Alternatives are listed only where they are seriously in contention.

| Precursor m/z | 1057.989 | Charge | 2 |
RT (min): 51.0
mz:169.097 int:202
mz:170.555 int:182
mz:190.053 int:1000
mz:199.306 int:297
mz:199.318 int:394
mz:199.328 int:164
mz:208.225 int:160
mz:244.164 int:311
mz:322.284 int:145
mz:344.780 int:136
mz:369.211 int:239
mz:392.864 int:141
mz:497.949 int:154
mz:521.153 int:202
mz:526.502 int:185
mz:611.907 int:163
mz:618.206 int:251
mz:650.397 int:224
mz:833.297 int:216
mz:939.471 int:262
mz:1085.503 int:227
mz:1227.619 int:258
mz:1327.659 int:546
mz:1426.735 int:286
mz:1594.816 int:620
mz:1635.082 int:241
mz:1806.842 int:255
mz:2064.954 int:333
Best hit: [Acetyl]-M[Oxidation]ESDPAVTSTVC[Carbamidomethyl]EGVLHPK (very likely)
Elemental formula: C88H143N23O33S2
Calculated monoisotopic mass: 2113.9660 Da
Bonds covered: 8 of 18
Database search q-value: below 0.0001
Residues whose order the peaks leave open: E2-D4, T8-V11, C12-E13, G14-H17, P18-K19
Fragment annotation: {"b1": 190.053, "y15": 1594.816, "y12": 1327.659, "y2": 244.164, "y13": 1426.735, "y8": 939.471, "b5": 618.206, "PAVT internal": 369.211, "y6": 650.397, "b4": 521.153, "PA internal": 169.097}

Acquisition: organism=Schistosoma mansoni. Conditions of this sample: material: esophageal fragment of adult worm; time: adult, 45 days after mouse infection. Digest: trypsin. The instrument was Q Exactive HF.